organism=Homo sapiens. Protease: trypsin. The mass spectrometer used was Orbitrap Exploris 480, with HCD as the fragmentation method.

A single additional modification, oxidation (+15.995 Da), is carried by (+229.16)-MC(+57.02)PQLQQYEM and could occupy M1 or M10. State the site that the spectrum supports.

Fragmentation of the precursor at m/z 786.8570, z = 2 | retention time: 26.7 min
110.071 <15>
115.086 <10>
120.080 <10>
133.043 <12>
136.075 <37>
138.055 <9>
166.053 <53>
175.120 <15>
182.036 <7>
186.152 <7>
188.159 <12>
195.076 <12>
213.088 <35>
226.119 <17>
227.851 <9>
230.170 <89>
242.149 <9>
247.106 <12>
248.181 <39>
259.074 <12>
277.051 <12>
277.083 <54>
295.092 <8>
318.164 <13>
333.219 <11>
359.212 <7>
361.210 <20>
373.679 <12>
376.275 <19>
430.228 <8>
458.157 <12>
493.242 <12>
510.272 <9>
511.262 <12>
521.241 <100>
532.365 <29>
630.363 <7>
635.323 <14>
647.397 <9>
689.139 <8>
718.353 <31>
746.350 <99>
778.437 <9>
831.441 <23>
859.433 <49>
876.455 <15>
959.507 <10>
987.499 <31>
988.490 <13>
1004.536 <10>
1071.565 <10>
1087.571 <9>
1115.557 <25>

When tested against y1 at 166.053, b2 at 521.241 and b4 at 746.350, the placement at M10 holds and the placement at M1 does not. The modification sits at M10, so the peptide is (+229.16)-MC(+57.02)PQLQQYEM(+15.99).

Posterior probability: 0.99
Fragment annotation: 133.043 imm. C(cam), 136.075 imm. Y, 166.053 y1, 226.119 internal-PQ, 230.170 intact tag, 242.149 internal-QL, 277.083 y2-H2O, 295.092 y2, 333.219 a1, 361.210 b1, 458.157 y3, 493.242 a2, 521.241 b2, 718.353 a4, 746.350 b4, 831.441 a5, 859.433 b5, 987.499 b6, 1115.557 b7